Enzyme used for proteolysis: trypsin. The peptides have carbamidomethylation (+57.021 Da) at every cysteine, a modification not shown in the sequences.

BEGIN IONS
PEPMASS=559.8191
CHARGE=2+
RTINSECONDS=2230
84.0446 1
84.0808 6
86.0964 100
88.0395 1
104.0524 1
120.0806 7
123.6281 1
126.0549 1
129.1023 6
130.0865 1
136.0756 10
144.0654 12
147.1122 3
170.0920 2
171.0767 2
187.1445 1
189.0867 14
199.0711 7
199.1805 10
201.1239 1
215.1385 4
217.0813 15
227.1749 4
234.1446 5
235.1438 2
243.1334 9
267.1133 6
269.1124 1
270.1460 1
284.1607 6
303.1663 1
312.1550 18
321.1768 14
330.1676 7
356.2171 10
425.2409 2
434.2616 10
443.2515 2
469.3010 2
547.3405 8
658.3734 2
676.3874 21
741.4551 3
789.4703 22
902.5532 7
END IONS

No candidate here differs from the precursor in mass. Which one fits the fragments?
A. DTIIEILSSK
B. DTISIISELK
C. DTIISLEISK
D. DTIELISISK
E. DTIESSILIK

The answer is A, DTIIEILSSK. Series b and y, matched ions: 11 for A, 5 for B, 8 for C, 8 for D and 5 for E.

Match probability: 0.99
Fragment ions: {"84.0446": "imm E-H2O", "84.0808": "imm K-NH3", "86.0964": "imm L/I", "88.0395": "a1", "129.1023": "y1-H2O", "130.0865": "y1-NH3", "147.1122": "y1", "187.1445": "internal-TI-CO", "189.0867": "a2", "199.0711": "b2-H2O", "199.1805": "internal-II-CO", "201.1239": "internal-LS", "215.1385": "internal-TI", "217.0813": "b2", "227.1749": "internal-II", "234.1446": "y2", "235.1438": "y2 M+1", "243.1334": "internal-IE", "303.1663": "y3-H2O", "312.1550": "b3-H2O", "321.1768": "y3", "330.1676": "b3", "356.2171": "internal-IIE", "425.2409": "b4-H2O", "434.2616": "y4", "443.2515": "b4", "469.3010": "internal-IIEI", "547.3405": "y5", "658.3734": "y6-H2O", "676.3874": "y6", "789.4703": "y7", "902.5532": "y8"}